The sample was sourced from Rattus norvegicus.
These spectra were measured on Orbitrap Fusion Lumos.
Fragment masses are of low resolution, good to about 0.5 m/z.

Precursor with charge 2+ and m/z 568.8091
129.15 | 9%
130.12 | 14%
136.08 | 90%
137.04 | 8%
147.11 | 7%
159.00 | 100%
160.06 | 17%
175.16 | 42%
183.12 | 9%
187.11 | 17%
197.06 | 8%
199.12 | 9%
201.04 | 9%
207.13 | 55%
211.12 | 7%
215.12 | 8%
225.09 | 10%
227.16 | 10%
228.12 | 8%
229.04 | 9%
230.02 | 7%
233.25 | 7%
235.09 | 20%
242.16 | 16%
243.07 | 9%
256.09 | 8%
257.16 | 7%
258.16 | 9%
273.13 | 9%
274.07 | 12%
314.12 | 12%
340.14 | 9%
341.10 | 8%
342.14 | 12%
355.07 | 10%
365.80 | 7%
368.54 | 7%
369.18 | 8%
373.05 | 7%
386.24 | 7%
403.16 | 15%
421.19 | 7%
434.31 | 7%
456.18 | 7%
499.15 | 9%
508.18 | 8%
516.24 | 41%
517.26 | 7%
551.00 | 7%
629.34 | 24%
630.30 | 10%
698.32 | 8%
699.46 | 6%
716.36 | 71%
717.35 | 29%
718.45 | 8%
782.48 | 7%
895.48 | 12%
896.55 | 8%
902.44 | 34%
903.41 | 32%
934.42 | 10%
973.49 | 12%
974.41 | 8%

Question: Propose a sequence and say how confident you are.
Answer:
- QLVS(ph)LILDR [99%]

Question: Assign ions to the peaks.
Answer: 175.16 -> y1 | 403.16 -> y3 | 516.24 -> y4 | 629.34 -> y5 | 895.48 -> y7 | 242.16 -> b2 | 508.18 -> b4 | 273.13 -> y2-NH3 | 386.24 -> y3-NH3 | 698.32 -> y6-H3PO4 | 225.09 -> b2-NH3 | 716.36 -> b6-H2O | 517.26 -> y4 isotope | 630.30 -> y5 isotope | 896.55 -> y7 isotope

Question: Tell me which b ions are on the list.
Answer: b2 and b4.

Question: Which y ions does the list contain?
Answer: y1, y3, y4, y5 and y7.